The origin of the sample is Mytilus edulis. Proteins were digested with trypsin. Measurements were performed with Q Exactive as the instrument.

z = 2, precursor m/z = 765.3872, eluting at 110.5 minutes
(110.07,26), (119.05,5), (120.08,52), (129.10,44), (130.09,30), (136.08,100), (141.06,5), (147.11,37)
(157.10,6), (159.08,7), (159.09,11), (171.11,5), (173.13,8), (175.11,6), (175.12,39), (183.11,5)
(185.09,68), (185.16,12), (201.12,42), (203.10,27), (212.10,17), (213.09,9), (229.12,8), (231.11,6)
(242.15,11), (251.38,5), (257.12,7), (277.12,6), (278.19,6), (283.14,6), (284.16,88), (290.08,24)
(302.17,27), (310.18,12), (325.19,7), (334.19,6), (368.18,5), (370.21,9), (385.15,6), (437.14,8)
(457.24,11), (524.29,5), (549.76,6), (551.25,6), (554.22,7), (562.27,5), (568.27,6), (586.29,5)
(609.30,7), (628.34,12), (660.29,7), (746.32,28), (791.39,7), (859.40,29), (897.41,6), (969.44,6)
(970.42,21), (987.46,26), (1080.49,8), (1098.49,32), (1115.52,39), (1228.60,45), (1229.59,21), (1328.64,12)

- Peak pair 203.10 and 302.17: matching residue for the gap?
  The peaks are 99.07 apart, matching valine (V) with residue mass 99.07.

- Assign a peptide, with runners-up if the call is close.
  - TTVIQQLC(cam)EFYK | near certain

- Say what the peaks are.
    120.08 immonium F
  129.10 y1-H2O
  130.09 y1-NH3
  136.08 immonium Y
  147.11 y1
  173.13 int(TV-CO)
  175.11 a2
  183.11 int(TV-H2O)
  185.09 b2-H2O
  201.12 int(TV)
  203.10 b2
  242.15 int(IQ)
  257.12 int(QQ)
  277.12 int(EF)
  284.16 b3-H2O
  290.08 int(C(cam)E)
  302.17 b3
  310.18 y2
  370.21 int(IQQ)
  437.14 int(C(cam)EF)
  457.24 y3
  568.27 y4-H2O
  746.32 y5
  859.40 y6
  969.44 y7-H2O
  987.46 y7
  1098.49 y8-NH3
  1115.52 y8
  1228.60 y9

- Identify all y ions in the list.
  y1, y2, y3, y5, y6, y7, y8 and y9.

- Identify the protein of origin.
  Adk (MEDL_53731, A0A8S3U7C8), residues 371 to 382.

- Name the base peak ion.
  m/z 136.08: immonium Y, the immonium ion of tyrosine.

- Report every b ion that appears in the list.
  b2 and b3.